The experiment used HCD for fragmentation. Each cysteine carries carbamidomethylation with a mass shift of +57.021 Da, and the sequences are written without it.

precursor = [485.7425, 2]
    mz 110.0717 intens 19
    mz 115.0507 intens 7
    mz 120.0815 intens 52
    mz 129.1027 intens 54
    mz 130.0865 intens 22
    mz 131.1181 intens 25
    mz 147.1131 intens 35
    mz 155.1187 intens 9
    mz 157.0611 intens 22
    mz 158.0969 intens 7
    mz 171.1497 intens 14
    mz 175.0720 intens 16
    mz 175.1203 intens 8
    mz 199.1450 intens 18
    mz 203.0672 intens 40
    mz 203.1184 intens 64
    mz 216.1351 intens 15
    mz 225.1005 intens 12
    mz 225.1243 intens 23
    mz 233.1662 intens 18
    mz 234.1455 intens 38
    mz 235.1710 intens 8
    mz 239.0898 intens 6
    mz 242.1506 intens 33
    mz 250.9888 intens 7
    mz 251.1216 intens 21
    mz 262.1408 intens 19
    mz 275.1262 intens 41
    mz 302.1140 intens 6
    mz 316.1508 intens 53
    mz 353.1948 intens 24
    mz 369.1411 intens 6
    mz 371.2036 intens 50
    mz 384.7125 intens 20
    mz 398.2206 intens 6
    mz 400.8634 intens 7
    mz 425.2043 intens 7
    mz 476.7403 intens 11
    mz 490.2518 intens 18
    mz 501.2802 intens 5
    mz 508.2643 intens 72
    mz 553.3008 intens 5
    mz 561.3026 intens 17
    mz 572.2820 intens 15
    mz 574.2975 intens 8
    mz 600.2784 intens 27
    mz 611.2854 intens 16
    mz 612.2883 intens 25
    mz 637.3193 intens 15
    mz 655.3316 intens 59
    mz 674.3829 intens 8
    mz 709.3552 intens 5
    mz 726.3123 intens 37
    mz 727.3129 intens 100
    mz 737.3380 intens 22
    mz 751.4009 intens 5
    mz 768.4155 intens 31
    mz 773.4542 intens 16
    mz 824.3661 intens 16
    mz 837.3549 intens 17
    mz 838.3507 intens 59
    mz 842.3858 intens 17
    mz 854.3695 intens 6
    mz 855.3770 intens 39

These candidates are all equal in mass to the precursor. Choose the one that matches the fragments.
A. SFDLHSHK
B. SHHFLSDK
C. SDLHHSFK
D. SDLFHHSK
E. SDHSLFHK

D fits best. Matches (b and y ions) = 5 for A, 5 for B, 7 for C, 12 for D and 5 for E.

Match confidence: firm, 99%
Fragment assignments:
mz,ion
110.07,immonium H
120.08,immonium F
129.10,y1-H2O
130.09,y1-NH3
147.11,y1
175.07,a2
203.07,b2
216.14,y2-H2O
225.10,internal HS
234.15,y2
275.13,internal HH
316.15,b3
353.19,y3-H2O
371.20,y3
384.71,y6++
398.22,internal LFH
476.74,precursor-H2O++
490.25,y4-H2O
508.26,y4
572.28,a5
600.28,b5
637.32,y5-H2O
655.33,y5
737.34,b6
768.42,y6
824.37,b7